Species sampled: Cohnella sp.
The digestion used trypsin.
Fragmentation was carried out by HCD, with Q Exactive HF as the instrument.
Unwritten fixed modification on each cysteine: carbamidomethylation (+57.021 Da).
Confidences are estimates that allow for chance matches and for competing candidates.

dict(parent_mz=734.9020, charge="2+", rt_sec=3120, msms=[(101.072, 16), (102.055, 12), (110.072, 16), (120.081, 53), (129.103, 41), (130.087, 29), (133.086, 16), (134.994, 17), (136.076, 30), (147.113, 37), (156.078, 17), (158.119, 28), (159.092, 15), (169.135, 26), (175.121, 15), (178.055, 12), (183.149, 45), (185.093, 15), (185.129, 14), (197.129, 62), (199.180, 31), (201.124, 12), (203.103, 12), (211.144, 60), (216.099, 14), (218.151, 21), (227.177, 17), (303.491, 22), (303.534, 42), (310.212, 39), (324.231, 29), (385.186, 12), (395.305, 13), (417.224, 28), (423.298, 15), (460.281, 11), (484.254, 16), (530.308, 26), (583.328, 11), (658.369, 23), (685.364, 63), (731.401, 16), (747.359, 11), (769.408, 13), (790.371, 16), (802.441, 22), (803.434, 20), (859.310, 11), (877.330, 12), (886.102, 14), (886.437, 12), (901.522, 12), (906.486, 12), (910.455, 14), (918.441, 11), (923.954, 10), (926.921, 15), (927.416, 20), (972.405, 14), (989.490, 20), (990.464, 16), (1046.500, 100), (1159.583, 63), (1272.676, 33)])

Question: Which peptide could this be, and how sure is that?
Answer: VPLLGADDEVELAK (almost certain)

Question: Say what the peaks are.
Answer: 102.06 [E immonium] | 129.10 [y1-H2O] | 130.09 [y1-NH3] | 147.11 [y1] | 169.14 [a2] | 197.13 [b2] | 201.12 [y2-NH3] | 218.15 [y2] | 310.21 [b3] | 324.23 [internal PLL] | 395.31 [a4] | 423.30 [b4] | 460.28 [y4] | 685.36 [y13++] | 910.46 [b9] | 918.44 [y8] | 989.49 [y9] | 1046.50 [y10] | 1159.58 [y11] | 1272.68 [y12]

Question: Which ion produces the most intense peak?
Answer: Peak at m/z 1046.500, assigned y10: the last 10 residues (GADDEVELAK), charge 1+.